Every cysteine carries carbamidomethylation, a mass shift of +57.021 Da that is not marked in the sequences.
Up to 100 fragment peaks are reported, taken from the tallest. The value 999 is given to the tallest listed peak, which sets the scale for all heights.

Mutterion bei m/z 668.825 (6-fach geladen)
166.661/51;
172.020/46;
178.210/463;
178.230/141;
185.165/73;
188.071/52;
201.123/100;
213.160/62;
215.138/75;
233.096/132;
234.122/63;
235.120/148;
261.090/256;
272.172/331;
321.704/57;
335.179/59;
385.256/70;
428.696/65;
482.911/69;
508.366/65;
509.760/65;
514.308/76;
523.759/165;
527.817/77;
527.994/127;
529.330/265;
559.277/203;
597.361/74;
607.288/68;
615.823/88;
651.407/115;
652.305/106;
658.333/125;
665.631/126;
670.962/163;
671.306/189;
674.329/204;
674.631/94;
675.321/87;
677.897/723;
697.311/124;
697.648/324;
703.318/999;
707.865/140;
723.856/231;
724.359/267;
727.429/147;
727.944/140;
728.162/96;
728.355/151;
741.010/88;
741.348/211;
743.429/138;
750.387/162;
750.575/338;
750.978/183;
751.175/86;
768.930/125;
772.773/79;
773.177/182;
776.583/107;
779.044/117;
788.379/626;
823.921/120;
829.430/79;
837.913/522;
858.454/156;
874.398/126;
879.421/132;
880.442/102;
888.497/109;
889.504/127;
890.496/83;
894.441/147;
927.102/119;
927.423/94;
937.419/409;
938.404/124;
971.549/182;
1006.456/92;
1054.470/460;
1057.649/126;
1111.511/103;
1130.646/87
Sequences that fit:
1. MEIVDHALHALTDEVIIPHSGWEREPNEDCK[GG]PR (90%)
Formula: C172H267N51O56S2
Intensity explained: 38%
Bond coverage: 13 of 32
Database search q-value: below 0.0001
From protein: Catenin delta-1 (CTNND1, O60716)
Species: Homo sapiens
Measured neutral mass: 4006.906 Da
Residues whose order the peaks leave open: M1-E2, I3-H9, T12-D13, S20-C30, P32-R33
Matched peaks: y2 272.172, y3 514.308, y14(2+) 937.419, y15(3+) 670.962, y16(2+) 1054.470, y16(3+) 703.318, y17(3+) 741.010, b2 261.090, b9(2+) 523.759, b10(2+) 559.277, b11(2+) 615.823, b13(2+) 723.856, b13(3+) 482.911, b14(2+) 788.379, b15(2+) 837.913, a2 233.096, b13(2+) 13C 724.359, y17(3+) 13C 741.348

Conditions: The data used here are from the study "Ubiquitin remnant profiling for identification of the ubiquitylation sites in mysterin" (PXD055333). The sample was prepared from Homo sapiens. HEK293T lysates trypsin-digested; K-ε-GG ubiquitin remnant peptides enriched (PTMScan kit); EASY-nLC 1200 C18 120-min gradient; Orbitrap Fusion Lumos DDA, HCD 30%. Experimental condition: strain: HEK293T; material: cells; genotype: mysterin RING finger and RZ finger mutant (H4014N/H4509A) overexpression; extract: K-ε-GG ubiquitin remnant peptide enrichment. The proteins underwent trypsin digestion. Spectra were recorded on Orbitrap Fusion Lumos using HCD fragmentation.